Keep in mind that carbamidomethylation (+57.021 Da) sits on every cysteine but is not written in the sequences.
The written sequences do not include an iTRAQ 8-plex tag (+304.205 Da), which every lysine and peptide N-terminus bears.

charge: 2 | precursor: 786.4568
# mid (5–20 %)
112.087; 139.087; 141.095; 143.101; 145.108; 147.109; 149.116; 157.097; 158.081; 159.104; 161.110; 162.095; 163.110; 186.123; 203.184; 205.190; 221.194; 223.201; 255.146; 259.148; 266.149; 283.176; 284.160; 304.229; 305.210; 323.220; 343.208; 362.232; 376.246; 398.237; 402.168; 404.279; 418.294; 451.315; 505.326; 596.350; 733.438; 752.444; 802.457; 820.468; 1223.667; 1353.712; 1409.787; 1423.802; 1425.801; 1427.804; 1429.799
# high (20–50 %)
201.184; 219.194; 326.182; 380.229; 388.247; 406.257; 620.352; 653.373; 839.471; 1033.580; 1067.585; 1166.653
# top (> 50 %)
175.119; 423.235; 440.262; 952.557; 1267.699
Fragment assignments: y1 175.119, y3 343.208, y4 440.262, y6 596.350, y7 653.373, y8 752.444, y9 839.471, y10 952.557, y11 1067.585, y12 1166.653, b1 406.257, b2 505.326, b3 620.352, b4 733.438, b5 820.468, b8 1033.580, y3-NH3 326.182, y4-NH3 423.235, b5-H2O 802.457, internal VG 157.097, internal PPA 266.149, Imm-R-NH3 112.087, whole tag 305.210
Interpretation: TVDLSVGGVPPAR, 0.99
Mods: only the fixed ones | Calculated mass: 1570.8986 Da | Mass error: +0.3 ppm | Intensity explained: 53% | Precursor neutral mass: 1570.899 Da

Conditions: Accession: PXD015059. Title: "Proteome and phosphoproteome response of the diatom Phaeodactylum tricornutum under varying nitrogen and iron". The sample comes from Phaeodactylum tricornutum. The sample: material: cells. Digest: trypsin. Instrument | LTQ Orbitrap Velos.